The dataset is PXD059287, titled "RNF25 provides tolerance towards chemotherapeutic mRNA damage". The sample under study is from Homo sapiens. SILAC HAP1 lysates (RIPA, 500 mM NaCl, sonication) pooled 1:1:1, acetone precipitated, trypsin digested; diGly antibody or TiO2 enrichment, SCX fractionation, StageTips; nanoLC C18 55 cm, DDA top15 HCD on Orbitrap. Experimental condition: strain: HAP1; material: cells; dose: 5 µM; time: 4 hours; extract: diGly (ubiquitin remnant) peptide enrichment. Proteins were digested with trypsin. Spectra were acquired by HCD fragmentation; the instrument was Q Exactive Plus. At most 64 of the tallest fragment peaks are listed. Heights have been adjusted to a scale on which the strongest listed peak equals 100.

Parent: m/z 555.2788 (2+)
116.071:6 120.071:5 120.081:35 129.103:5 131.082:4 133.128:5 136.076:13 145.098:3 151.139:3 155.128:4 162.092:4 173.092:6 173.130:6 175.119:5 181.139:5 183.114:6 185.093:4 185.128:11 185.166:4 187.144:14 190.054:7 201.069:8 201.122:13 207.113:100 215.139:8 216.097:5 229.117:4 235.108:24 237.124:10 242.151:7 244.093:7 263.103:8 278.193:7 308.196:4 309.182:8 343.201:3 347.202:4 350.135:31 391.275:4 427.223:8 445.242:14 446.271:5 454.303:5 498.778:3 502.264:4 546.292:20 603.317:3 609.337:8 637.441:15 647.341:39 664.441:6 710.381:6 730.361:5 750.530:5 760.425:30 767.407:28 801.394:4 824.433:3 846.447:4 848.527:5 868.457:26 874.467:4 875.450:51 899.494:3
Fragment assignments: 185.128 = y1, 445.242 = y3, 546.292 = y4, 647.341 = y5, 760.425 = y6, 875.450 = y7, 235.108 = b2, 350.135 = b3, 207.113 = a2, 187.144 = int LT-CO, 201.122 = int DL-CO, 215.139 = int LT, 229.117 = int DL, 263.103 = int FD, 120.081 = immonium F, 136.076 = immonium Y
Suggested sequence: SFDLTTPYR(+10) (near certain)
Modified residues: a heavy SILAC label on R9; Calculated mass: 1108.5428 Da; Mass error: +0.2 ppm; Matched intensity: 58%; Cleavages seen: 6 of 8; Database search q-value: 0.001; Observed mass: 1108.543 Da